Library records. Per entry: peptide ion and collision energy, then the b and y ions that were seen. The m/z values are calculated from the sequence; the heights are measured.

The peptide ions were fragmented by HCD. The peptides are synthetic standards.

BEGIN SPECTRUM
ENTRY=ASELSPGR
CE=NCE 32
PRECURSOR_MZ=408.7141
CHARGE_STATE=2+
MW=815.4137
159.0764  42 <b2>
175.1190  78 <y1>
208.6162  5 <y4++>
232.1404  5 <y2>
288.1190  6 <b3>
329.1932  69 <y3>
416.2252  100 <y4>
529.3093  94 <y5>
658.3519  52 <y6>
745.3839  8 <y7>
END SPECTRUM

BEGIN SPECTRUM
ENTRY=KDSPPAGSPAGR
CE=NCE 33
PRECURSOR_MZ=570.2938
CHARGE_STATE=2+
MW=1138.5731
175.1190  6 <y1>
244.1292  8 <b2>
331.1612  16 <b3>
356.6905  9 <y8++>
400.2303  7 <y4>
405.2169  100 <y9++>
544.2838  14 <y6>
615.3209  12 <y7>
712.3737  53 <y8>
809.4265  47 <y9>
896.4584  30 <y10>
1011.4854  29 <y11>
END SPECTRUM

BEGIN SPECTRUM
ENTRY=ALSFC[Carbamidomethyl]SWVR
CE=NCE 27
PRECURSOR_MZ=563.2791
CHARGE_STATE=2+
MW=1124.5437
175.1190  10 <y1>
185.1284  34 <b2>
272.1605  15 <b3>
274.1874  4 <y2>
354.1683  6 <y5++>
419.2289  3 <b4>
427.7025  8 <y6++>
460.2667  7 <y3>
471.2185  16 <y7++>
527.7606  12 <y8++>
547.2987  26 <y4>
579.2595  1 <b5>
707.3293  80 <y5>
854.3978  36 <y6>
941.4298  100 <y7>
END SPECTRUM

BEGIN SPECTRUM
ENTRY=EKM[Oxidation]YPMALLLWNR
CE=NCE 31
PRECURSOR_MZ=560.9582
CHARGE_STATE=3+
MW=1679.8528
175.1190  13 <y1>
258.1448  2 <b2>
289.1619  11 <y2>
294.6663  7 <y4++>
333.1518  1 <b5++>
351.2083  2 <y5++>
398.6721  1 <b6++>
434.1906  6 <b7++>
475.2412  84 <y3>
490.7326  10 <b8++>
547.2747  3 <b9++>
568.2436  5 <b4>
588.3253  100 <y4>
665.2963  1 <b5>
701.4093  61 <y5>
776.4124  2 <y12++>
796.3368  3 <b6>
814.4934  16 <y6>
867.3739  13 <b7>
885.5305  15 <y7>
980.4580  13 <b8>
1093.5420  6 <b9>
END SPECTRUM

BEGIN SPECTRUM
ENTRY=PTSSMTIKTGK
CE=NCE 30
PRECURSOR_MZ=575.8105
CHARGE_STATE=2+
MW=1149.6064
147.1128  30 <y1>
199.1077  45 <b2>
204.1343  14 <y2>
286.1397  4 <b3>
305.1819  19 <y3>
373.1718  5 <b4>
433.2769  17 <y4>
476.7602  11 <y9++>
527.2841  17 <y10++>
546.3610  10 <y5>
605.2599  7 <b6>
647.4086  23 <y6>
778.4492  15 <y7>
846.4390  4 <b8>
865.4811  24 <y8>
947.4866  2 <b9>
952.5132  100 <y9>
1053.5609  55 <y10>
END SPECTRUM

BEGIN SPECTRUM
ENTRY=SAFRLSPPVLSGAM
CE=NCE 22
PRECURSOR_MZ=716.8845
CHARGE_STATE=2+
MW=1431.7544
150.0583  15 <y1>
159.0764  1 <b2>
221.0954  13 <y2>
278.1169  12 <y3>
306.1448  1 <b3>
365.1489  31 <y4>
380.2110  1 <b7++>
428.7374  3 <b8++>
462.2459  3 <b4>
478.2330  22 <y5>
534.8137  35 <b10++>
575.3300  6 <b5>
577.3014  1 <y6>
578.3297  28 <b11++>
606.8404  45 <b12++>
637.8499  1 <y12++>
642.3589  100 <b13++>
662.3621  57 <b6>
674.3542  4 <y7>
759.4148  1 <b7>
771.4069  43 <y8>
856.4676  1 <b8>
858.4390  3 <y9>
955.5359  30 <b9>
971.5230  1 <y10>
1068.6200  30 <b10>
1127.6241  1 <y11>
1155.6521  12 <b11>
1212.6736  7 <b12>
1283.7107  3 <b13>
END SPECTRUM

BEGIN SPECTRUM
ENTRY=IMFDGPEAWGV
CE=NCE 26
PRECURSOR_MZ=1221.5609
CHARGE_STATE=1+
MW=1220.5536
658.3195  35 <y6>
715.3409  49 <y7>
790.3440  19 <b7>
861.3811  100 <b8>
1047.4604  96 <b9>
1104.4819  34 <b10>
END SPECTRUM

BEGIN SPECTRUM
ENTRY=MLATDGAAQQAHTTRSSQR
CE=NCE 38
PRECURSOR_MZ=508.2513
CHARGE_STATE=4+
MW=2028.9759
175.1190  21 <y1>
245.1318  28 <b2>
303.1775  1 <y2>
316.1689  8 <b3>
367.6988  2 <y6++>
418.2227  12 <y7++>
457.5676  2 <y12+++>
477.2416  10 <y4>
486.7521  23 <y8++>
500.2538  6 <y14+++>
522.2707  36 <y9++>
586.3000  55 <y10++>
650.3293  46 <y11++>
685.8478  81 <y12++>
721.3664  28 <y13++>
749.8771  100 <y14++>
777.3781  2 <b15++>
807.3906  58 <y15++>
857.9144  17 <y16++>
893.4330  5 <y17++>
END SPECTRUM

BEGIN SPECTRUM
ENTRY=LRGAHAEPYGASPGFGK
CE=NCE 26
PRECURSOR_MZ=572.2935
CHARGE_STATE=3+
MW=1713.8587
147.1128  3 <y1>
204.1343  5 <y2>
268.1586  14 <b5++>
303.6772  20 <b6++>
368.1985  87 <b7++>
398.2510  1 <b4>
416.7249  25 <b8++>
442.2191  3 <y9++>
490.7455  100 <y10++>
498.2565  9 <b9++>
505.2769  14 <y5>
526.7672  6 <b10++>
535.3099  12 <b5>
555.2667  3 <y11++>
562.2858  7 <b11++>
592.3090  9 <y6>
605.8018  6 <b12++>
606.3470  9 <b6>
663.3461  5 <y7>
682.8389  3 <b14++>
720.3675  33 <y8>
735.3896  67 <b7>
756.3731  3 <b15++>
883.4308  16 <y9>
980.4836  43 <y10>
1109.5262  1 <y11>
END SPECTRUM